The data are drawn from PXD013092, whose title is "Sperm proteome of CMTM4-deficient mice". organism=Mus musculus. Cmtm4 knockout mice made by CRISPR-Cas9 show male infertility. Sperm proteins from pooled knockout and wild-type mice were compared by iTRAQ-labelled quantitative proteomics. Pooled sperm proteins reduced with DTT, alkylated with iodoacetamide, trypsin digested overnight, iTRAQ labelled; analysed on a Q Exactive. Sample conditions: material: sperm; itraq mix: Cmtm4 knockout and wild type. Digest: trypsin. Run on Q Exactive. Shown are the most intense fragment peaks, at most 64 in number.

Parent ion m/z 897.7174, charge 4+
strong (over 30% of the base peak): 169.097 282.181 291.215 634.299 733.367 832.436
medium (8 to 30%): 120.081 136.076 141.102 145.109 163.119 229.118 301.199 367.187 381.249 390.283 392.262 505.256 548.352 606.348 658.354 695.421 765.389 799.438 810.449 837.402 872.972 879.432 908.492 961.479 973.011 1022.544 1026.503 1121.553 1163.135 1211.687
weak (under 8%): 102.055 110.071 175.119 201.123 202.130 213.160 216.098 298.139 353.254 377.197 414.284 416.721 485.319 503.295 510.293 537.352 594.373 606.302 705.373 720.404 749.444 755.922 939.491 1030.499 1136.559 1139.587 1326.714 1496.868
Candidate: (itraq4)-TMQEVVESSQPALVEAFSALDK(itraq4)EDTGFVK(itraq4)
Probability correct: 0.99
Modifications: an iTRAQ 4-plex tag on the N-terminus, an iTRAQ 4-plex tag on K22 and an iTRAQ 4-plex tag on K29; Formula: C150[13C]9H255N36[15N]3O52S; Explained intensity: 77%; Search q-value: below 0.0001; Observed mass: 3586.840 Da
Identified fragments: 102.055 -> imm(E), 120.081 -> imm(F), 141.102 -> int(PA-CO), 145.109 -> intact tag, 169.097 -> int(PA), 201.123 -> int(EV-CO), 213.160 -> int(LV), 216.098 -> int(SQ), 229.118 -> int(EV), 282.181 -> int(PAL), 291.215 -> y1, 377.197 -> b2, 381.249 -> int(PALV), 390.283 -> y2, 505.256 -> b3, 510.293 -> int(PALVE), 537.352 -> y3, 594.373 -> y4, 606.302 -> a4, 606.348 -> y8^2, 634.299 -> b4, 695.421 -> y5, 705.373 -> a5, 720.404 -> y10^2, 733.367 -> b5, 755.922 -> y11^2, 799.438 -> y12^2, 810.449 -> y6, 832.436 -> b6, 872.972 -> y13^2, 908.492 -> y14^2, 939.491 -> y7, 961.479 -> b7, 973.011 -> y15^2, 1022.544 -> y16^2, 1030.499 -> b8-H2O, 1163.135 -> y19^2, 1211.687 -> y8, 1326.714 -> y9